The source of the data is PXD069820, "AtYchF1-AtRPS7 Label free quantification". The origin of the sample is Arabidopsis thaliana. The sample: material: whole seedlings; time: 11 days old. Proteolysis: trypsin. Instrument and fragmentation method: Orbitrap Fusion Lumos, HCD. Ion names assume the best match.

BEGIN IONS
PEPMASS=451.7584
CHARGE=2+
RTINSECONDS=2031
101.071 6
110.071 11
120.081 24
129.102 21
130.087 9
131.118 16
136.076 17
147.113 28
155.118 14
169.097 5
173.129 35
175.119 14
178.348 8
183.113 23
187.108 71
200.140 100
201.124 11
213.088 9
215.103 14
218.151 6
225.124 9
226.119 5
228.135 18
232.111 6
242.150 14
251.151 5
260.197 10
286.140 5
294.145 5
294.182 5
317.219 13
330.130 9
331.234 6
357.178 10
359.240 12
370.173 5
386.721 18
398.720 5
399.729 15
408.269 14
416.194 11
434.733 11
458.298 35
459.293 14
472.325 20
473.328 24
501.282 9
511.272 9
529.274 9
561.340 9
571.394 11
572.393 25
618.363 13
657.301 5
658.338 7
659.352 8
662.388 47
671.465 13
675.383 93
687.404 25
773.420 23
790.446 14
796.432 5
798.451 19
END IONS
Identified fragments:
147.11,y1 +K
260.20,y2 +I
317.22,y3 +G
561.34,y5 +PF
618.36,y6 +G
675.38,y7 +G
228.14,b2 +NL
129.10,y1-H2O
130.09,y1-NH3
200.14,a2
120.08,imm(F)
Proposed sequence: NLGGPFGIK
Assignment confidence: confident
Modifications: none | Molecular formula: C42H67N11O11 | Mass error: +0.1 ppm | Share of listed intensity explained: 31% | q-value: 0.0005 | Precursor neutral mass: 901.502 Da | Termini: one end was not made by the enzyme | Order not fixed by the main ion series: N1-L2, P5-F6